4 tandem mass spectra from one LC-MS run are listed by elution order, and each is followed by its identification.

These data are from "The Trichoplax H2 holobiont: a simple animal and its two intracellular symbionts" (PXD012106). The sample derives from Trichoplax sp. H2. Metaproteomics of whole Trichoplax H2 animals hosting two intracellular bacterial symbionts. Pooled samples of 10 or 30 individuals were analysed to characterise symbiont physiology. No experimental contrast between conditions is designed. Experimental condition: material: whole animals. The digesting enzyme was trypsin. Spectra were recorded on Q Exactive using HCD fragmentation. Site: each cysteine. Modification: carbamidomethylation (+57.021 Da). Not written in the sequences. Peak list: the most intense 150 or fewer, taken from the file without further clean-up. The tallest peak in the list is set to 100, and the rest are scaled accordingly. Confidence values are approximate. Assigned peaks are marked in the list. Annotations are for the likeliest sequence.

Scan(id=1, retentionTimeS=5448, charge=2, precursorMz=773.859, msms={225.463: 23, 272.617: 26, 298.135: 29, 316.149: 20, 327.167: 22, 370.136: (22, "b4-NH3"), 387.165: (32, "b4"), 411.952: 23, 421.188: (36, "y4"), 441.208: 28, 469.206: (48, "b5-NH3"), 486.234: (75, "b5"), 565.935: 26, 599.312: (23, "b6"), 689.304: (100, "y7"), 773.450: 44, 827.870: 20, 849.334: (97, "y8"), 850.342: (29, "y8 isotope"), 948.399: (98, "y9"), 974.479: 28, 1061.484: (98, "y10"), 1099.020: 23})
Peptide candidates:
1) SGQNVLVCGPNGCGK [probable]
Chemical formula: C61H103N21O22S2 | Calculated mass: 1545.7028 Da | Bonds covered: 6 of 14 | Measured neutral mass: 1545.703 Da | Residues whose order the peaks leave open: S1-N4, G9-N11, G12-K15

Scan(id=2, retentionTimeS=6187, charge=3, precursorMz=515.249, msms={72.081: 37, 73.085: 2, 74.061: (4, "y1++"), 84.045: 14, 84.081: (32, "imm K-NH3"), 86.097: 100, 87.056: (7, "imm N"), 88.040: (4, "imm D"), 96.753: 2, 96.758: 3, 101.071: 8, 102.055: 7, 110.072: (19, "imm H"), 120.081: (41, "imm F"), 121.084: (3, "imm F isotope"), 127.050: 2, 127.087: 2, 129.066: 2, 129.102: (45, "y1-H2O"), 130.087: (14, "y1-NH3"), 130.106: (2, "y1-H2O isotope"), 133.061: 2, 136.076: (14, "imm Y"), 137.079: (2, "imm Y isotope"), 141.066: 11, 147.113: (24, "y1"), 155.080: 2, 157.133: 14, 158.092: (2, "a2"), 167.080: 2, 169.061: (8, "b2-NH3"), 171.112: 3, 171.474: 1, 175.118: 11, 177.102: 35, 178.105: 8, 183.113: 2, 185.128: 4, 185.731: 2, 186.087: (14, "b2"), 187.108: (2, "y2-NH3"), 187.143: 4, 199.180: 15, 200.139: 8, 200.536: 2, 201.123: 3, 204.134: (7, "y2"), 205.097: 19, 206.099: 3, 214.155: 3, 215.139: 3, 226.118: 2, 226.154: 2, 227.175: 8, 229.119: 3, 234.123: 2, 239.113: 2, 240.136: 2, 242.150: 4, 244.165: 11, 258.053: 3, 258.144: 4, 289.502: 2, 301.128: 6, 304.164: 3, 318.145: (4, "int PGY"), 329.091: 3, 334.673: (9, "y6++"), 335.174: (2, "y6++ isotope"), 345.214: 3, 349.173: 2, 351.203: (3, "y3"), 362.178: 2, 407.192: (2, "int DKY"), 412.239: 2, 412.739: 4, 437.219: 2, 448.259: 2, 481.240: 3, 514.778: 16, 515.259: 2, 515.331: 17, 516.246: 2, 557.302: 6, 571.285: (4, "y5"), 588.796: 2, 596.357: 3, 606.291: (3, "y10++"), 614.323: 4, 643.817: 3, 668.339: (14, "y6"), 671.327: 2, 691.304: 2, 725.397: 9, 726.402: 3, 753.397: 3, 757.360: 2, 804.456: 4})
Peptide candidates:
1) ANFDKYHPGYFGK [confident]
Chemical formula: C74H98N18O19 | Calculated mass: 1542.7256 Da | Bonds covered: 7 of 12 | Measured neutral mass: 1542.725 Da | Residues whose order the peaks leave open: A1-N2, D4-H7, G9-Y10

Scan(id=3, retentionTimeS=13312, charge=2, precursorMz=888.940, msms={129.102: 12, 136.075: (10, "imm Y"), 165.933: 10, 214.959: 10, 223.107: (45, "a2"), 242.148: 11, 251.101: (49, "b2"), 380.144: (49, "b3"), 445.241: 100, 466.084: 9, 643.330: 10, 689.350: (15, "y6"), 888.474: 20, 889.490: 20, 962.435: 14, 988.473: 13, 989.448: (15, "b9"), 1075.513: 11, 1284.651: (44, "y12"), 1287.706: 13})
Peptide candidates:
1) SYELPDGQVVTIGNER [probable]
Chemical formula: C76H121N21O28 | Calculated mass: 1775.8690 Da | Bonds covered: 5 of 15 | Measured neutral mass: 1775.865 Da | Residues whose order the peaks leave open: S1-Y2, P5-V9, T11-R16

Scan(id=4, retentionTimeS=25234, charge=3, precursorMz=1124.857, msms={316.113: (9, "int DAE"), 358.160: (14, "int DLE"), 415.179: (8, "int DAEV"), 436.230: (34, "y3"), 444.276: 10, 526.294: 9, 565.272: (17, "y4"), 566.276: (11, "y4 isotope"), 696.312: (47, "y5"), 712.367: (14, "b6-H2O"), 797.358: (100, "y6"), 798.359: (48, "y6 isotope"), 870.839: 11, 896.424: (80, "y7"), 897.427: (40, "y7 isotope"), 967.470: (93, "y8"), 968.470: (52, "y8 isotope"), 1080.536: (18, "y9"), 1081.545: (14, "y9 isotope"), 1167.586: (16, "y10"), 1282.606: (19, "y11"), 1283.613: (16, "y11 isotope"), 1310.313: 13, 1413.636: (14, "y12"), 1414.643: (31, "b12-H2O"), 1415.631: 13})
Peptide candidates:
1) EKMDLIDLEDETIDAEVMDSLAVTMENFR [probable]
Chemical formula: C142H230N34O54S3 | Calculated mass: 3371.5459 Da | Bonds covered: 10 of 28 | Measured neutral mass: 3371.549 Da | Residues whose order the peaks leave open: E1-V17, N27-R29